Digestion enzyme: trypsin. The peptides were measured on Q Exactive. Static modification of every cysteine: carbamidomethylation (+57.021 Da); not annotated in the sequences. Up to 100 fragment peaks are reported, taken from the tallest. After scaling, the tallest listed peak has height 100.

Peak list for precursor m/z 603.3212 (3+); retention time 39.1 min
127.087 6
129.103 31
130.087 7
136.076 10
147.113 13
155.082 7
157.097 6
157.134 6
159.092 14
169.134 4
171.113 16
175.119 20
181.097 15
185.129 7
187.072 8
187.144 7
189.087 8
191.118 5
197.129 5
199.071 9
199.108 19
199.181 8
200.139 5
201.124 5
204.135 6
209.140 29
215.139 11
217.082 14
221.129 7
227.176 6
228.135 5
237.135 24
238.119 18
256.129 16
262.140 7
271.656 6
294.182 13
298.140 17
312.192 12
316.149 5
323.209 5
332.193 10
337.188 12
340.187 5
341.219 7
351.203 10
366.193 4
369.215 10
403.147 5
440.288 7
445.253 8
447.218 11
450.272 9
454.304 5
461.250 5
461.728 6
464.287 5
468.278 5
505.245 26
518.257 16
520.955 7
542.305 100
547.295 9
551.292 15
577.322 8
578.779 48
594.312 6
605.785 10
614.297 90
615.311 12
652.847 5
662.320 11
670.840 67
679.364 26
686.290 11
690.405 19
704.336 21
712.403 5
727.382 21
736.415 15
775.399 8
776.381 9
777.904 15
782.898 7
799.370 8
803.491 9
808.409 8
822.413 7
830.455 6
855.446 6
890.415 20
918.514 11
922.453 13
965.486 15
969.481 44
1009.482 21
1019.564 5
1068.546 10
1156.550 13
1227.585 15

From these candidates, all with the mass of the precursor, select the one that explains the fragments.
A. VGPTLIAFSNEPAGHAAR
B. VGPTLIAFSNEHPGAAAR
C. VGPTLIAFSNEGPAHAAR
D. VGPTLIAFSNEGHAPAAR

B
b and y ions matched to peaks: 17 for A, 20 for B, 17 for C and 18 for D.

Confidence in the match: 0.99
Ions assigned: {"542.305": "y6", "614.297": "y12++", "670.840": "y13++", "578.779": "y11++", "129.103": "a2", "679.364": "y7", "505.245": "y10++", "727.382": "y14++", "1009.482": "y10", "175.119": "y1", "199.108": "int(PT)", "238.119": "int(GPT-H2O)", "256.129": "int(GPT)", "171.113": "int(PT-CO)", "777.904": "y15++", "551.292": "y16+++", "181.097": "int(PT-H2O)", "1227.585": "y12", "1156.550": "y11", "294.182": "int(PTL-H2O)", "922.453": "y9", "312.192": "int(PTL)", "337.188": "b4-H2O", "215.139": "int(TL)", "332.193": "int(IAF)", "605.785": "y12-NH3++", "369.215": "int(GPTL)", "450.272": "b5-H2O", "445.253": "y5", "808.409": "y8", "199.181": "int(LI-CO)", "185.129": "int(IA)", "187.144": "int(TL-CO)", "440.288": "a5", "155.082": "int(GP)", "271.656": "y6++", "127.087": "int(GP-CO)", "157.097": "b2", "227.176": "int(LI)", "461.728": "y9++", "157.134": "int(IA-CO)", "340.187": "y7++", "197.129": "int(TL-H2O)", "468.278": "b5"}